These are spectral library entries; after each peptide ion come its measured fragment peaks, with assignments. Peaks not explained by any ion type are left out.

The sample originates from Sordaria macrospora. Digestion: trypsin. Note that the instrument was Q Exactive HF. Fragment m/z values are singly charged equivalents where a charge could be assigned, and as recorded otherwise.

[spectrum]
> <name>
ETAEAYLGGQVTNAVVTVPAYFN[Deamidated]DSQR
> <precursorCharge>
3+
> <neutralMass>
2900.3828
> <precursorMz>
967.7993
m/z 201.088; height 2; id int AE
m/z 272.125; height 3; id int AEA
m/z 284.123; height 2; id b3-H2O
m/z 332.160; height 2; id int PAY
m/z 390.212; height 8; id y3
m/z 413.166; height 3; id b4-H2O
m/z 431.176; height 2; id b4
m/z 484.204; height 6; id b5-H2O
m/z 502.216; height 5; id b5
m/z 505.238; height 14; id y4
m/z 620.263; height 7; id y5
m/z 647.268; height 6; id b6-H2O
m/z 665.278; height 6; id b6
m/z 760.353; height 4; id b7-H2O
m/z 767.330; height 5; id y6
m/z 778.364; height 6; id b7
m/z 835.389; height 2; id b8
m/z 930.397; height 6; id y7
m/z 1001.442; height 4; id y8
m/z 1020.475; height 3; id b10
m/z 1080.472; height 4; id y9-H2O
m/z 1098.488; height 100; id y9
m/z 1119.539; height 5; id b11
m/z 1197.555; height 5; id y10
m/z 1202.584; height 2; id b12-H2O
m/z 1220.579; height 2; id b12
m/z 1298.605; height 10; id y11
m/z 1387.651; height 3; id b14-H2O
m/z 1397.670; height 7; id y12
m/z 1405.664; height 20; id b14
m/z 1496.742; height 2; id y13
m/z 1504.729; height 2; id b15
Probability: 99%